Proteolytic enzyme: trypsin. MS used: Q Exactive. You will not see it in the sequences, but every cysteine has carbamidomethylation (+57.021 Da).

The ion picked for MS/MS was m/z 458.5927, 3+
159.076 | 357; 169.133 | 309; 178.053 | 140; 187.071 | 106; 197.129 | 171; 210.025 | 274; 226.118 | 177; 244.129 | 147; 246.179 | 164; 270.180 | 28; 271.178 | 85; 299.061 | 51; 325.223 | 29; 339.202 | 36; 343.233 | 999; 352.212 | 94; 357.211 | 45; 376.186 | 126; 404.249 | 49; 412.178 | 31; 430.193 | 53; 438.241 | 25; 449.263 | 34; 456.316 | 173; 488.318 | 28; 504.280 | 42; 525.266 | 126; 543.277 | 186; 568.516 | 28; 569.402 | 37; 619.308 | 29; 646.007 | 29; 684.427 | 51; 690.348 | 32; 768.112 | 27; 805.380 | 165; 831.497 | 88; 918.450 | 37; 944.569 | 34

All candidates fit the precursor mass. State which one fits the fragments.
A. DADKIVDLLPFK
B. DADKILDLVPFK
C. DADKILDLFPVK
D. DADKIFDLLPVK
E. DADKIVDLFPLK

Best fit: D
Per candidate, the matched b and y ions number 5 for A, 5 for B, 7 for C, 13 for D and 5 for E.

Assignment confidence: 0.99
Ion assignments: a2 159.08 | int(PV-CO) 169.13 | b2 187.07 | int(PV) 197.13 | int(DK) 244.13 | y2 246.18 | y3-H2O 325.22 | y3 343.23 | int(DKI) 357.21 | int(IFD) 376.19 | b4-H2O 412.18 | b4 430.19 | y4 456.32 | int(DKIF) 504.28 | b5-H2O 525.27 | b5 543.28 | y5 569.40 | y6 684.43 | b6 690.35 | b7 805.38 | y7 831.50 | b8 918.45 | y8 944.57